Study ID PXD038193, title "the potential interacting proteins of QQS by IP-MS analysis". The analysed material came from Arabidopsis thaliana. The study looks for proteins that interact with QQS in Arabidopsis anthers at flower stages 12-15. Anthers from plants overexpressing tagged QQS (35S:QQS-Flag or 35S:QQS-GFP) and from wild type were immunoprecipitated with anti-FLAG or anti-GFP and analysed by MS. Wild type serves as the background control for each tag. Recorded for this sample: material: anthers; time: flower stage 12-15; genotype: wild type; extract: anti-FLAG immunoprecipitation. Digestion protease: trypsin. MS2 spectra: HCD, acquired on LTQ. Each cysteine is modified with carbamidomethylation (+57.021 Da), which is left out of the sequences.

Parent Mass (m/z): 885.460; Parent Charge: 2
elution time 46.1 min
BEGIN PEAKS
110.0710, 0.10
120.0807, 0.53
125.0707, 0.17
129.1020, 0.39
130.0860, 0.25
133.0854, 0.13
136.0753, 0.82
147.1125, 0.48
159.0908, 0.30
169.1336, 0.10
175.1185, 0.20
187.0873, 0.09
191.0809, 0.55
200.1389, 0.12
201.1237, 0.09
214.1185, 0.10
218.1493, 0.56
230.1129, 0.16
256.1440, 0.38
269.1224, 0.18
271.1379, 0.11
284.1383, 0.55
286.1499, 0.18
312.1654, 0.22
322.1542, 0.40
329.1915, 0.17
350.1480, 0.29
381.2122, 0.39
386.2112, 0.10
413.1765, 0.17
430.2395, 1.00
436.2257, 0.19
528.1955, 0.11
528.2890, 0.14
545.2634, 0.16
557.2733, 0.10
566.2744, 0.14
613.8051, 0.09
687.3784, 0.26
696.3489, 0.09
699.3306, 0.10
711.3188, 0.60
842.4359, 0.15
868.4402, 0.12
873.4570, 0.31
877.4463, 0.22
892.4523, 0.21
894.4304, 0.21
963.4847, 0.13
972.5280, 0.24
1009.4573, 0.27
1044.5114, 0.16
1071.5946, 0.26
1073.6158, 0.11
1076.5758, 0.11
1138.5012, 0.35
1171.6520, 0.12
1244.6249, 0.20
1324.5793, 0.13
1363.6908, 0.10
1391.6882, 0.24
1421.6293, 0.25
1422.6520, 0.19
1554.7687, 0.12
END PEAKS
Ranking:
#1 VNGAEEVVVWGTGSPLR (confidence 90%)
Calculated monoisotopic mass: 1768.9108 Da; Matched intensity: 12%; Backbone bonds with an ion: 7 of 16; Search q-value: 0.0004; Neutral mass: 1768.905 Da; Residues the ladder does not order: V1-N2, A4-V7, G11-L16
Peak labels: imm. W = 159.0908; y1 = 175.1185; b2 = 214.1185; b3 = 271.1379; y7 = 687.3784; b7 = 699.3306; y8 = 873.4570; y9 = 972.5280; y10 = 1071.5946